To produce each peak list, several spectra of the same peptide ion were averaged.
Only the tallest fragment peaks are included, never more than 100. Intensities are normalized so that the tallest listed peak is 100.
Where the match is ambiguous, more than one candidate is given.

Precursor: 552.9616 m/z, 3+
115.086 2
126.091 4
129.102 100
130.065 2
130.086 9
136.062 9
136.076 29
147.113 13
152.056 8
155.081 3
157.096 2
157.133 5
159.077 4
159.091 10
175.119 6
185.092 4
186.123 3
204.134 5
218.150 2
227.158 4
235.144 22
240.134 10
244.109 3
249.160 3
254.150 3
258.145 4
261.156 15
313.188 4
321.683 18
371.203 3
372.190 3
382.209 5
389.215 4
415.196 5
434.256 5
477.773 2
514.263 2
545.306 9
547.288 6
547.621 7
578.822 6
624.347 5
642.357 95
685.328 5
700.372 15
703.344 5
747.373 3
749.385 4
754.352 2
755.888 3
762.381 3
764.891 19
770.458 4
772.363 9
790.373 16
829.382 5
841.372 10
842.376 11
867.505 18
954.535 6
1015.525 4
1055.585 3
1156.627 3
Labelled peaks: 147.113 -> y1 +K; 204.134 -> y2 +G; 261.156 -> y3 +G; 389.215 -> y4 +Q; 545.306 -> y6 +GV; 642.357 -> y7 +P; 321.683 -> y7++; 770.458 -> y8 +K; 867.505 -> y9 +P; 434.256 -> y9++; 954.535 -> y10 +S; 477.773 -> y10++; 1055.585 -> y11 +T; 1156.627 -> y12 +T; 578.822 -> y12++; 700.372 -> y14++ +GW; 764.891 -> y15++ +E; 258.145 -> b2 +KE; 703.344 -> b6; 790.373 -> b7 +S; 1015.525 -> b9 +PK; 755.888 -> b15++; 129.102 -> y1-H2O; 130.086 -> y1-NH3; 186.123 -> y2-H2O; 371.203 -> y4-H2O; 372.190 -> y4-NH3; 240.134 -> b2-H2O; 685.328 -> b6-H2O; 772.363 -> b7-H2O; 747.373 -> b15-NH3++; 762.381 -> a7; 547.288 -> prec-NH3+++; 155.081 -> int(PG); 157.096 -> int(GV); 185.092 -> int(SP); 244.109 -> int(GW); 254.150 -> int(PGV); 313.188 -> int(SPK); 382.209 -> int(PGVQ); 159.091 -> Imm-W; 547.621 -> prec-NH3+++ isotope
First choice: KEGWTTSPKPGVQGGK
How sure: 99%
Mods: none; Theoretical neutral mass: 1655.8631 Da; Protein match: Uncharacterized protein YfeC (yfeC, P0AD37); Residues: 23-38; Taxon: Escherichia coli

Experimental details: The origin of the sample is Escherichia coli. Spectra were acquired by HCD fragmentation.